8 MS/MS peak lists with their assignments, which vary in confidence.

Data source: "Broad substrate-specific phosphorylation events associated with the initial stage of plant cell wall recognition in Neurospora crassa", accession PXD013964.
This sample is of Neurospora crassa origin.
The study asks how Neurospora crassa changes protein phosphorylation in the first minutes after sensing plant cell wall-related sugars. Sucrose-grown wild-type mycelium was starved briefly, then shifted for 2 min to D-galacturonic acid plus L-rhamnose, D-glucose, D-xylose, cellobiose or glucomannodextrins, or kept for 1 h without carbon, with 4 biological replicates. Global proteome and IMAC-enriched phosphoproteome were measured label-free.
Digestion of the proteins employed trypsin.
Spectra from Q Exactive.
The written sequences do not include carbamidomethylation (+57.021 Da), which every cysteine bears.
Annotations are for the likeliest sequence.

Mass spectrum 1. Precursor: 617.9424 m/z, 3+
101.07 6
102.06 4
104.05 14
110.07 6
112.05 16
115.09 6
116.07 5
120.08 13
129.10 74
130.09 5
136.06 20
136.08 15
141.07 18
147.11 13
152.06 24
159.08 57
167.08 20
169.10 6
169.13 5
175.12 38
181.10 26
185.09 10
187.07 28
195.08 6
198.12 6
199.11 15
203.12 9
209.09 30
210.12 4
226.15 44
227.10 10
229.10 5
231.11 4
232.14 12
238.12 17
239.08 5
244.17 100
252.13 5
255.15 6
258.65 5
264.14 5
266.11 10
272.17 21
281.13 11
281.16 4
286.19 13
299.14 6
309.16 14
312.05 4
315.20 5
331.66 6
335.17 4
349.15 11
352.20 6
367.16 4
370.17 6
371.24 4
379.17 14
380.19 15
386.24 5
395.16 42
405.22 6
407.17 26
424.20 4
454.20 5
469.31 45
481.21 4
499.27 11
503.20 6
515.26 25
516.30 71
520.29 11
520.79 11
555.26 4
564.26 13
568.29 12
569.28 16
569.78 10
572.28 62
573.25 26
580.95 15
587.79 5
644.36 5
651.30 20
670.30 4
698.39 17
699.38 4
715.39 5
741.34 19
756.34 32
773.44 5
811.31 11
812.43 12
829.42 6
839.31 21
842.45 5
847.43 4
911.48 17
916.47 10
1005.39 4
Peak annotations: 175.12 = y1, 210.12 = y3^2+, 516.30 = y4, 258.65 = y4^2+, 644.36 = y5, 715.39 = y6, 916.47 = y8, 407.17 = b4, 839.31 = b8, 499.27 = y4-NH3, 195.08 = b2-H2O, 573.25 = b6-H3PO4, 670.30 = b7-H3PO4, 741.34 = b8-H3PO4, 1005.39 = b10-H2O, 503.20 = b10-H2O^2+, 185.09 = a2, 811.31 = a8, 101.07 = immonium Q, 104.05 = immonium M, 110.07 = immonium H
Peptide matches:
  (pyro)-QTGHPS(ph)PAPSNAQPMIR - firm, 99%
Modifications: cyclisation to pyroglutamate on the N-terminus and phosphorylation on S6 | Backbone bonds with an ion: 8 of 16 | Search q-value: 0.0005 | Protein's organism: Neurospora crassa | Stretches of unproven order: Q1-H4, P5-A8, S10-N11, M15-I16

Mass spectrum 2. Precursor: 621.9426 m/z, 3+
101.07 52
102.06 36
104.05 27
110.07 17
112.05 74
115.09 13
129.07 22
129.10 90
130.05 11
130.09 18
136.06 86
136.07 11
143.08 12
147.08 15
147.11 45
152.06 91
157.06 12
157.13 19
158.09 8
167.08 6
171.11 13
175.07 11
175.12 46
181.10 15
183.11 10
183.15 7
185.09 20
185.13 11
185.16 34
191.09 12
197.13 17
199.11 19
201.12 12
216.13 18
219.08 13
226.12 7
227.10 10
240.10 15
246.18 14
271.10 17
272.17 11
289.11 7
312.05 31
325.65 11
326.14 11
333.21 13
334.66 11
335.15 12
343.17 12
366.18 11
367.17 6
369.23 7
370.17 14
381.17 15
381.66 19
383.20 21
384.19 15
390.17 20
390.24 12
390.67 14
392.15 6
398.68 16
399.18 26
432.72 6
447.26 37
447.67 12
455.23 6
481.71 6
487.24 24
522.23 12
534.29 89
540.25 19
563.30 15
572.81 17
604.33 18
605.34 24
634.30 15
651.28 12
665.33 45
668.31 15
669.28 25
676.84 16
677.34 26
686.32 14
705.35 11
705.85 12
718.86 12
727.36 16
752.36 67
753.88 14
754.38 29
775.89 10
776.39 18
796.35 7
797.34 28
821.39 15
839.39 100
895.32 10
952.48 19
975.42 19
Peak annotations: 147.11 = y1, 246.18 = y2, 333.21 = y3, 390.24 = y4, 447.26 = y5, 534.29 = y6, 665.33 = y7, 752.36 = y8, 839.39 = y9, 952.48 = y10, 796.35 = y15^2+, 129.10 = y1-H2O, 130.09 = y1-NH3, 821.39 = y9-H2O, 383.20 = b4-H2O, 384.19 = b4-NH3, 686.32 = b7-H3PO4, 895.32 = b8-NH3, 447.67 = b8-H2O^2+, 101.07 = a1, 158.09 = a2, 289.11 = internal SGGS, 102.06 = immonium E, 104.05 = immonium M
Peptide matches:
  QGSKS(ph)SEQLSSMSGGSVK - tentative, 45%
  QGSKSS(ph)EQLSSMSGGSVK - speculative, 30%
  QGS(ph)KSSEQLSSMSGGSVK - speculative, 25%
The peaks do not settle the modification site.
Protein's organism: Neurospora crassa

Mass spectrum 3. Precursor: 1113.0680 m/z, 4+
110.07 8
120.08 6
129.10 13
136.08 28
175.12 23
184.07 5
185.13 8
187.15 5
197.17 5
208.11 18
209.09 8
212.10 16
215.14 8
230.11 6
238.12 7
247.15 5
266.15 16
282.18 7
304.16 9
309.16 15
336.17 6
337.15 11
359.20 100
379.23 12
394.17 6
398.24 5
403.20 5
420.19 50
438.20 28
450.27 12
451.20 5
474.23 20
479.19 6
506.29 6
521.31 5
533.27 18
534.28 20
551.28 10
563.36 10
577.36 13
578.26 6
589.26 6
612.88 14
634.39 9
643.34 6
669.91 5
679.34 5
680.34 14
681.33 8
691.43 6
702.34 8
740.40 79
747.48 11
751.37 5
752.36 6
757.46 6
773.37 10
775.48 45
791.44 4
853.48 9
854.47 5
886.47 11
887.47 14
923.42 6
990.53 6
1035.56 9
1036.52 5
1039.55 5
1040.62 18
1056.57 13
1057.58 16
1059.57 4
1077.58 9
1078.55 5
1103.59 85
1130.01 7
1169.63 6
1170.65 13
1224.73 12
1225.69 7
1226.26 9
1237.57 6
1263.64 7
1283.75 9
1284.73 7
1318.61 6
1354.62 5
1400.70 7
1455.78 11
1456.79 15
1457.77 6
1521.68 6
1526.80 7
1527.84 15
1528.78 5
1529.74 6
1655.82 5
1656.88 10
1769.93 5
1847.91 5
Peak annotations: 175.12 = y1, 304.16 = y2, 643.34 = y5, 740.40 = y6, 853.48 = y7, 990.53 = y8, 1077.58 = y9, 1263.64 = y10, 1400.70 = y11, 1529.74 = y12, 1130.01 = y17^2+, 1318.61 = y20^2+, 775.48 = b7, 1040.62 = b10, 577.36 = b11^2+, 1224.73 = b12, 612.88 = b12^2+, 1059.57 = y9-H2O, 757.46 = b7-H2O, 379.23 = b7-H2O^2+, 747.48 = a7, 266.15 = internal PPA, 282.18 = internal PAL, 450.27 = internal PPALA, 563.36 = internal PPALAL, 110.07 = immonium H, 136.08 = immonium Y
Peptide matches:
  KISLYGIPPALALAGYNAYTLYNEHWEHWSHLPPLEER - good, 90%
Modifications: none | Backbone bonds with an ion: 16 of 37 | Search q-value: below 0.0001 | Protein's organism: Neurospora crassa | Stretches of unproven order: K1-I7, P8-A10, L13-A18, Y19-L21, Y22-W26, P34-E36

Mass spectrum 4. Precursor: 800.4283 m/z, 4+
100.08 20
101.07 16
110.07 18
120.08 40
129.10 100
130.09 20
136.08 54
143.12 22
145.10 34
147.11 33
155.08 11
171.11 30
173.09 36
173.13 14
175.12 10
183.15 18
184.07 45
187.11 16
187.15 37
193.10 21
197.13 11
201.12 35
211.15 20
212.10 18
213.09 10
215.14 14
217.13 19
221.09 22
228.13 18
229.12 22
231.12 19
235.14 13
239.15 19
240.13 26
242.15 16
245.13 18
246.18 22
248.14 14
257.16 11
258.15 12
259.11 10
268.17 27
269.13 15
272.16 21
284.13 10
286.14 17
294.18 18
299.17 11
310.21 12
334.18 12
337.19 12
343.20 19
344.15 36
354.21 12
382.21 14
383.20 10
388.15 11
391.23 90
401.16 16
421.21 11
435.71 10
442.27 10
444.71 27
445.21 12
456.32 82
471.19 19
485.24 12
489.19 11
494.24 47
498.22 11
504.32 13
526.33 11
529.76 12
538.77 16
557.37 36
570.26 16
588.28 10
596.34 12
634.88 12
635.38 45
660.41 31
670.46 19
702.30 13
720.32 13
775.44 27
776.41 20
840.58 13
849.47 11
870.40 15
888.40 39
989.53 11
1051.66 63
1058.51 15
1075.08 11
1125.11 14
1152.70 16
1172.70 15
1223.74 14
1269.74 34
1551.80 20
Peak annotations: no ion series assigned
Peptide matches: no reliable match

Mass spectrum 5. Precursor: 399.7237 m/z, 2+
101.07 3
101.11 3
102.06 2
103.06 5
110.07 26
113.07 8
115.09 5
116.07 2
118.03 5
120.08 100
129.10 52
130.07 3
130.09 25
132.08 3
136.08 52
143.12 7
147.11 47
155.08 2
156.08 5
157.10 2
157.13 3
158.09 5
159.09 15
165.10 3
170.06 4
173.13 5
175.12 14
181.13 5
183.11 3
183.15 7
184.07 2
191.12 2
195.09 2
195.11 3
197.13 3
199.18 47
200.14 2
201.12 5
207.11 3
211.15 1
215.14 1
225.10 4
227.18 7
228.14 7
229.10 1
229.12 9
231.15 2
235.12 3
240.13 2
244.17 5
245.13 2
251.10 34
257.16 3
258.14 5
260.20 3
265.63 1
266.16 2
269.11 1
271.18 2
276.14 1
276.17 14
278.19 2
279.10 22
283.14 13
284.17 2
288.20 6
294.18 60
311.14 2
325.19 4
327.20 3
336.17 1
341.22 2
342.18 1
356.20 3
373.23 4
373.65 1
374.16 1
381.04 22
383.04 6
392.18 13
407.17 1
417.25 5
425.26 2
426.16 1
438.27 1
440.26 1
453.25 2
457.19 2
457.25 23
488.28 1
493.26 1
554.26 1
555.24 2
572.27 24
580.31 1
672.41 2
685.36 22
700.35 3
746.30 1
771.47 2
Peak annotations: 175.12 = y1, 288.20 = y2, 417.25 = y3, 228.14 = b2, 325.19 = b3, 158.09 = y1-NH3, 271.18 = y2-NH3, 457.25 = y4-NH3, 200.14 = a2, 102.06 = immonium E
Peptide matches:
  NIPGELR - tentative, 50%

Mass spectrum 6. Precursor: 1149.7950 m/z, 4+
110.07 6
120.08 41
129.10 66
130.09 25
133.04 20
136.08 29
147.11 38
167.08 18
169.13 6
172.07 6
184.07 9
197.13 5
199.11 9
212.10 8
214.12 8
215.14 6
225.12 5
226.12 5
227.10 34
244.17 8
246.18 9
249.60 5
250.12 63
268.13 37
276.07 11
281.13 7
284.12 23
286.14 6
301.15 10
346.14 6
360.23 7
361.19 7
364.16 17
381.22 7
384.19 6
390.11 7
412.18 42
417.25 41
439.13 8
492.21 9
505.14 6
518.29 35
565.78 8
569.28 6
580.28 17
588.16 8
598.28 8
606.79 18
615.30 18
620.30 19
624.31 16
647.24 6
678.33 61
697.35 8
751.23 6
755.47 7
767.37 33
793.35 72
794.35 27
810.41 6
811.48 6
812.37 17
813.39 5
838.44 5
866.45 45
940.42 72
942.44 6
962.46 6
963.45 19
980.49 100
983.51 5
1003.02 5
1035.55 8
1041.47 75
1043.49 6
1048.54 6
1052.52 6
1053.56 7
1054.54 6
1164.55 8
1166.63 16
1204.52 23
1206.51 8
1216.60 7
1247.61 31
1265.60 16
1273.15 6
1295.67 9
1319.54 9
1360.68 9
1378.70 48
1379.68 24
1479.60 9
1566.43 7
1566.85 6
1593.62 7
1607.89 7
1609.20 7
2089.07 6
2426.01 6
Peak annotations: no ion series assigned
Peptide matches: no peptide assigned

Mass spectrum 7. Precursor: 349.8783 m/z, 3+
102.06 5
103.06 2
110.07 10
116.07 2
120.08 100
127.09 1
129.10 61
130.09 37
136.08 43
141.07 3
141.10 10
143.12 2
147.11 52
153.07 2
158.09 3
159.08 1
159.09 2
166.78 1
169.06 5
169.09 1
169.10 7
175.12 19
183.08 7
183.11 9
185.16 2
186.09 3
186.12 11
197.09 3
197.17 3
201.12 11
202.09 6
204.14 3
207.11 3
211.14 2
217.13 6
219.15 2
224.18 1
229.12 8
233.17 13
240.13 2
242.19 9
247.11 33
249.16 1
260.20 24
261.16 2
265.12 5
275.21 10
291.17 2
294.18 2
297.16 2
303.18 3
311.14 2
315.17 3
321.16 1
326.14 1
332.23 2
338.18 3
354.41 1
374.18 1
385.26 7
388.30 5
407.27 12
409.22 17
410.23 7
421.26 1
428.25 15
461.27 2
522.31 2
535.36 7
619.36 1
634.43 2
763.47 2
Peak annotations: 147.11 = y1, 275.21 = y2, 388.30 = y3, 535.36 = y4, 634.43 = y5, 763.47 = y6, 186.09 = b2, 129.10 = y1-H2O, 130.09 = y1-NH3, 169.06 = b2-NH3, 158.09 = a2, 102.06 = immonium E, 120.08 = immonium F
Peptide matches:
  ANVEVFLKK - good, 95%
Modifications: none | Backbone bonds with an ion: 7 of 8 | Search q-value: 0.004 | Protein's organism: Neurospora crassa | Stretches of unproven order: A1-N2

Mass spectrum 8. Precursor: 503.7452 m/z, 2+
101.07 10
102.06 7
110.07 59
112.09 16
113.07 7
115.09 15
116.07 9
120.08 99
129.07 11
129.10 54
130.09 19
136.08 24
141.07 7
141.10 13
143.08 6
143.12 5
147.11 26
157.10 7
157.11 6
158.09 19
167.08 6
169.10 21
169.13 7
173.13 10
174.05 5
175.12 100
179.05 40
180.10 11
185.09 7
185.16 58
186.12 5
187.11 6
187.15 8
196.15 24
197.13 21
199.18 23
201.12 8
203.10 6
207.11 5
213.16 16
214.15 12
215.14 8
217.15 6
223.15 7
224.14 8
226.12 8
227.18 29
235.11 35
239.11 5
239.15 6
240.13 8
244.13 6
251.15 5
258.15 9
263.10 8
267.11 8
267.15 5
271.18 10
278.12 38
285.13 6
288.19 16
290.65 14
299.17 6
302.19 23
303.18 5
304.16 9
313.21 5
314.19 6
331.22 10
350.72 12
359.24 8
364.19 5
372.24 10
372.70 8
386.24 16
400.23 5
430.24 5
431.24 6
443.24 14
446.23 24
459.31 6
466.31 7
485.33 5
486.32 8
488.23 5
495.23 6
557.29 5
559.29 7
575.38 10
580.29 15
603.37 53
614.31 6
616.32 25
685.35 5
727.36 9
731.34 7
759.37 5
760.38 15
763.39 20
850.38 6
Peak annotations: 175.12 = y1, 331.22 = y2, 299.17 = y4^2+, 372.70 = y5^2+, 446.23 = y6^2+, 263.10 = b2, 157.11 = y1-H2O, 158.09 = y1-NH3, 313.21 = y2-H2O, 314.19 = y2-NH3, 443.24 = y3-NH3, 580.29 = y4-NH3, 290.65 = y4-NH3^2+, 727.36 = y5-NH3, 364.19 = y5-NH3^2+, 235.11 = a2, 495.23 = parent-NH3^2+, 102.06 = immonium E, 110.07 = immonium H, 112.09 = immonium R-NH3, 120.08 = immonium F
Peptide matches:
  DFFHERR - fair, 80%